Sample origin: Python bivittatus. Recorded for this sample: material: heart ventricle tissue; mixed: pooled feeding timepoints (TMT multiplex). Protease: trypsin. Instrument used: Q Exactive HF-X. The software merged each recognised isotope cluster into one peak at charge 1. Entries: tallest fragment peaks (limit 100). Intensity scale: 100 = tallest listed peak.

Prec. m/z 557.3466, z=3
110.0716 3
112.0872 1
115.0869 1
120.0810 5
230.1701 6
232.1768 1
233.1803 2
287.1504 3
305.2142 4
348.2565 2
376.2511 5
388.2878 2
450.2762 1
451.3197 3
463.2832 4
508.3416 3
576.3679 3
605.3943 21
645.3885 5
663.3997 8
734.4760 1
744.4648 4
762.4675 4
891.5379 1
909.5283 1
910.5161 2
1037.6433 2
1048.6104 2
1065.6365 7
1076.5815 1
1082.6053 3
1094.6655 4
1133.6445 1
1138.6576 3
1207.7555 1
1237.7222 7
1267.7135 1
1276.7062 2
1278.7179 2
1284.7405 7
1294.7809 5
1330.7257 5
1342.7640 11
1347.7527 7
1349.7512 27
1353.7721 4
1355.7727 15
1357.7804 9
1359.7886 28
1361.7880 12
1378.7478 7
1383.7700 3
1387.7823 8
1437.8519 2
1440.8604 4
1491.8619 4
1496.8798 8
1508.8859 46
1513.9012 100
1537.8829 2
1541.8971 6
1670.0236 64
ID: [+304.2071]-ASISVFRPGK[+304.2071]
Confidence: 99%
Monoisotopic mass: 1669.0172 Da | Intensity explained: 31% | Cleavages seen: 9 of 9 | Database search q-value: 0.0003 | Taxon: Python bivittatus | Measured neutral mass: 1669.018 Da
Labelled peaks:
y1: 451.3197
y2: 508.3416
y3: 605.3943
y7: 1094.6655
y8: 1207.7555
y9: 1294.7809
b1: 376.2511
b2: 463.2832
b3: 576.3679
b4: 663.3997
b5: 762.4675
b6: 909.5283
b7: 1065.6365
b4-H2O: 645.3885
b5-H2O: 744.4648
b7-NH3: 1048.6104
a1: 348.2565
a5: 734.4760
a7: 1037.6433
parent: 1670.0236
R-NH3 immonium: 112.0872
F immonium: 120.0810
tag ion: 305.2142